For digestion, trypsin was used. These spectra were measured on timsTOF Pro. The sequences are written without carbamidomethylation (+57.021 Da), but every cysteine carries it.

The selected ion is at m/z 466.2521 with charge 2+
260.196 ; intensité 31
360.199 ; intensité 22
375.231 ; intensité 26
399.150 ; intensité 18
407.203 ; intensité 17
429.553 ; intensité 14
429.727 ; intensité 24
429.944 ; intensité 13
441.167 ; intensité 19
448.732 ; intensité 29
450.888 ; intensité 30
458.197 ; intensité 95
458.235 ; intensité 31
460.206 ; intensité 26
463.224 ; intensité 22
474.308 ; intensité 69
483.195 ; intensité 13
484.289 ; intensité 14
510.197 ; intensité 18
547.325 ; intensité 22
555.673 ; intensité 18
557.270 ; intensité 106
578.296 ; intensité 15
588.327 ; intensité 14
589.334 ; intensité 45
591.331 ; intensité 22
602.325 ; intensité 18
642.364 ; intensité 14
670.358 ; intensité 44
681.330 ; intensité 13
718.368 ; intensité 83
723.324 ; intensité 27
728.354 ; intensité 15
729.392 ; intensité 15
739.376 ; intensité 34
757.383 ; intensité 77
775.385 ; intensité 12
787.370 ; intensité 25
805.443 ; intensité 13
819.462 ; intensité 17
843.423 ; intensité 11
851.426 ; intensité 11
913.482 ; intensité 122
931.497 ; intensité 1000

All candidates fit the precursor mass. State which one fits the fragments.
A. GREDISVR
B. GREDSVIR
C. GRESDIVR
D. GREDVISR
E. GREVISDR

D, i.e. GREDVISR.

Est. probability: 99%
Fragment matches: 375.231 -> y3, 441.167 -> b4-NH3, 458.197 -> b4, 474.308 -> y4, 557.270 -> b5, 589.334 -> y5, 670.358 -> b6, 718.368 -> y6, 729.392 -> a7, 739.376 -> b7-H2O, 757.383 -> b7, 931.497 -> p